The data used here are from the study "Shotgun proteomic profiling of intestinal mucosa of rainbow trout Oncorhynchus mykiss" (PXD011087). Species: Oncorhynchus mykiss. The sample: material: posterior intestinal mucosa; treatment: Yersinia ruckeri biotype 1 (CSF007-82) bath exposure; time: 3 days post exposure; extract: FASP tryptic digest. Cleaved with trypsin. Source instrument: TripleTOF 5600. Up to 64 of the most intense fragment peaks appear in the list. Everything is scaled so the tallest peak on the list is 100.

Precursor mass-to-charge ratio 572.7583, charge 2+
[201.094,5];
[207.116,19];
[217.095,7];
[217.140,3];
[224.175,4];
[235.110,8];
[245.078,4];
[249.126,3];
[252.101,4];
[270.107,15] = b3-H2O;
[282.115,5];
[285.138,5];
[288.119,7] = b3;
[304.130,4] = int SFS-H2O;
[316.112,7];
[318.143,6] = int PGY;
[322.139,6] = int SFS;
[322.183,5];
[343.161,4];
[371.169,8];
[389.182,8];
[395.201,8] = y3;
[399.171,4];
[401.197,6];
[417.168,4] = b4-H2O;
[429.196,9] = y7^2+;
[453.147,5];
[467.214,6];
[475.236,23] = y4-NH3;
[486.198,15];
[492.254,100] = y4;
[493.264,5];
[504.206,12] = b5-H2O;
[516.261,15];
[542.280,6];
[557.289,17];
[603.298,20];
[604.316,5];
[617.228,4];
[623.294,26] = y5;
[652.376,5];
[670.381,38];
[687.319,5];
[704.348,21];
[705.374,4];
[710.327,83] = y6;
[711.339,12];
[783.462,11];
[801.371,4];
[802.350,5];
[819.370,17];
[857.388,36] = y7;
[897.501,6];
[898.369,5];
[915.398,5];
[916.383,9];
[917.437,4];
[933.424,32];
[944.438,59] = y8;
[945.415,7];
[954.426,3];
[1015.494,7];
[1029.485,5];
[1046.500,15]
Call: EASFSMPGYR (99%)
Chemical formula: C50H73N13O16S
Precursor error: +0.1 ppm
Matched intensity: 48%
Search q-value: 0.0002
Observed mass: 1143.502 Da
Residues whose order the peaks leave open: E1-A2, G8-R10